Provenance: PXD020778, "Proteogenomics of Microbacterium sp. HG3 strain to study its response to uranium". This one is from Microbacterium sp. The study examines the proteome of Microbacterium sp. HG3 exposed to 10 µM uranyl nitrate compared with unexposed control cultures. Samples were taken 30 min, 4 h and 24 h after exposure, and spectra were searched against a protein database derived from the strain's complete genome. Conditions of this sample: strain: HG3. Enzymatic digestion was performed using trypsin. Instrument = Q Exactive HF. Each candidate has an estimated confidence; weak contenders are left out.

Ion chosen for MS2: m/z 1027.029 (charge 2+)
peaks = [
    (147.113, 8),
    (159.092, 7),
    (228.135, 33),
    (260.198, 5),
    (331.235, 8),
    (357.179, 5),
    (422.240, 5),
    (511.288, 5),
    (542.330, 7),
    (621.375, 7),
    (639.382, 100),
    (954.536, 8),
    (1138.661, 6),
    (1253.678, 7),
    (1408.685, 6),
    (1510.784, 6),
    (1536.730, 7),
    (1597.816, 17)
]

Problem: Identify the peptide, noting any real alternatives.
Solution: AGVVESGEADLASN(+0.98)IPPNLAK
ID confidence: good, 90%
Other possibilities: n/a

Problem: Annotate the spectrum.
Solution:
* 147.113 = y1
* 331.235 = y3
* 542.330 = y5
* 639.382 = y6
* 954.536 = y9
* 1138.661 = y11
* 1253.678 = y12
* 1510.784 = y15
* 1597.816 = y16
* 228.135 = b3
* 422.240 = internal-IPPN

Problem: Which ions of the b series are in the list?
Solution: b3.